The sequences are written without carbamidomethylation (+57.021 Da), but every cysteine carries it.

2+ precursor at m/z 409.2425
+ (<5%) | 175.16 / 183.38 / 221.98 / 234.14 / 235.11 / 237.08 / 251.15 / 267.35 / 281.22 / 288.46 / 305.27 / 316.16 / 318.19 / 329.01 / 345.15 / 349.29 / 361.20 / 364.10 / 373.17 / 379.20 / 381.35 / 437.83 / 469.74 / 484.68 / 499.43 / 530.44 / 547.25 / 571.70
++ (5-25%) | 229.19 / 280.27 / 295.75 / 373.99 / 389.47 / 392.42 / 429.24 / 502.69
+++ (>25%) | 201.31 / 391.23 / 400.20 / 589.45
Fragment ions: 175.16 is y1+ +R, 389.47 is y3+ +TL, 589.45 is y5+ +SI, 229.19 is b2+ +DI, 316.16 is b3+ +S, 429.24 is b4+ +I, 530.44 is b5+ +T, 201.31 is a2+, 400.20 is parent-H2O++
Putative IDs: {"DISITLR": "fairly confident"}
Modified residues: none | Formula: C35H64N10O12 | Monoisotopic mass: 816.4705 Da | Error: -0.1 ppm | Explained intensity: 63% | Cleavages seen: 5 of 6 | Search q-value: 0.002 | Measured neutral mass: 816.470 Da

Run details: Species: Verticillium longisporum. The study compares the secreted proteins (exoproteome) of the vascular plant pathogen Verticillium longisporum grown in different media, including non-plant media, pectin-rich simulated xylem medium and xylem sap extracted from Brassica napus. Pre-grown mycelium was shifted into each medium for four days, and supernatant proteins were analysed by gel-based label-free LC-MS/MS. Sample conditions: strain: Vl43; material: culture supernatant (exoproteome); medium: simulated xylem medium; time: 4 days in test medium after 4 days pre-culture. Proteins were digested with trypsin. Instrument = LTQ Orbitrap Velos; fragmentation = CID. Fragment m/z values are accurate only to about 0.5.